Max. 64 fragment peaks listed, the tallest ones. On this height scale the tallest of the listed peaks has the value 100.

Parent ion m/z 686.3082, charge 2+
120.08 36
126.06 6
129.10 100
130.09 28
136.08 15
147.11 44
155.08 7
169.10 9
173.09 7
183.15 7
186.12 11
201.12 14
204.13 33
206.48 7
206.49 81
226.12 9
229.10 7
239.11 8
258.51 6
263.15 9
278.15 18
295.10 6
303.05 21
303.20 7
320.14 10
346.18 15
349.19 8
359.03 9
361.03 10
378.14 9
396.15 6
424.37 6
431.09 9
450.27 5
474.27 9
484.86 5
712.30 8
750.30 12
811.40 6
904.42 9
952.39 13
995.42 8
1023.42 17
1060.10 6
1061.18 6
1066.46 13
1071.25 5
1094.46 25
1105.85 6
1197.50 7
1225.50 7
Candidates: {"AERYDDMAAAMK": "fairly high, 90%"}
Error: +4.4 ppm
Intensity explained: 43%
Bond coverage: 5 of 11
Order taken from the database: A1-D6, M7-A8
Peak assignments:
  147.11 y1+ +K
  278.15 y2+ +M
  349.19 y3+ +A
  750.30 b6+
  952.39 b8+ +MA
  1023.42 b9+ +A
  1094.46 b10+ +A
  1225.50 b11+ +M
  129.10 y1-H2O+
  130.09 y1-NH3+
  173.09 a2+
  995.42 a9+
  1066.46 a10+
  1197.50 a11+
  136.08 imm Y

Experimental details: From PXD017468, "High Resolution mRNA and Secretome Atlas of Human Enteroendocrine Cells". The sample material stems from Homo sapiens. Human gut organoids were induced to form enteroendocrine cells by transient NEUROG3 expression to map the hormones and peptides these cells secrete. Conditioned media from forskolin-stimulated organoids were split by a 10 kDa filter, and the endogenous peptide filtrate was analysed by LC-MS. Ileal enteroendocrine organoid secretomes are compared with control organoids in triplicate. Conditions of this sample: material: organoid conditioned medium; treatment: forskolin; dose: 10 µM; time: 24 h secretion after 5 days differentiation; extract: 10 kDa filtrate, endogenous peptides. The protein sample was treated with trypsin for digestion. Mass spectrometer Q Exactive HF, fragmentation HCD.